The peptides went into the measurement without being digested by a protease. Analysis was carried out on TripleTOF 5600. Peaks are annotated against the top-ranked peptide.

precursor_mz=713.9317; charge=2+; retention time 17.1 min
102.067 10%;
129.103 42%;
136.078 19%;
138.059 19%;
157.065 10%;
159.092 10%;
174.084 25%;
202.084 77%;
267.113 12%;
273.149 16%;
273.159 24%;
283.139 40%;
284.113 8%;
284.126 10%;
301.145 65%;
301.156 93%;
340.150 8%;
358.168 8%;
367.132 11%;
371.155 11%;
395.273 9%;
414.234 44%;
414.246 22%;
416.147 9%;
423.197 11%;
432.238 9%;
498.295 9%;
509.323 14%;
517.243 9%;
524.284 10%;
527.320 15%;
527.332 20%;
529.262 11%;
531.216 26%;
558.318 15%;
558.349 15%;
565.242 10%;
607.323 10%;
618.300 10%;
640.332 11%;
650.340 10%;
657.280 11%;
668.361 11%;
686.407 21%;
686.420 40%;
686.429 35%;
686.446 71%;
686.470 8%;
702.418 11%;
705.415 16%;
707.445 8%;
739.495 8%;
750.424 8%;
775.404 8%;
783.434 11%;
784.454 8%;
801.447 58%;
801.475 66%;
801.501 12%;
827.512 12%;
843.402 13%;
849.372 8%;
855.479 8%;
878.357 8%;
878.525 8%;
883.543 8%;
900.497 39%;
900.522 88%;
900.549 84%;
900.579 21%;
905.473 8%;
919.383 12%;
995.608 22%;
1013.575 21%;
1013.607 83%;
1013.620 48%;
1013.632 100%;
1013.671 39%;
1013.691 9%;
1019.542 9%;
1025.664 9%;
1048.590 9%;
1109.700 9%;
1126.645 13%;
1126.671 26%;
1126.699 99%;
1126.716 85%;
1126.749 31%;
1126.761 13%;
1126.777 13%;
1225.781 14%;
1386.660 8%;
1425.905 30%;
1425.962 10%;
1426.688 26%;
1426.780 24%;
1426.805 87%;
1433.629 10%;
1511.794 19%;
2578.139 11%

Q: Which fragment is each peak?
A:
m/z 558.349: y5
m/z 686.429: y6
m/z 801.447: y7
m/z 900.522: y8
m/z 1013.607: y9
m/z 1126.699: y10
m/z 1225.781: y11
m/z 202.084: b2
m/z 301.156: b3
m/z 414.234: b4
m/z 527.320: b5
m/z 783.434: y7-H2O
m/z 784.454: y7-NH3
m/z 995.608: y9-H2O
m/z 498.295: y9-H2O^2+
m/z 1109.700: y10-NH3
m/z 283.139: b3-H2O
m/z 284.126: b3-NH3
m/z 509.323: b5-H2O
m/z 174.084: a2
m/z 273.159: a3
m/z 705.415: precursor-NH3^2+
m/z 358.168: int. DKN

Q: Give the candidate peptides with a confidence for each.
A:
- NSVIIVDKNGRLV (very strong)

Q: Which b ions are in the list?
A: b2, b3, b4 and b5.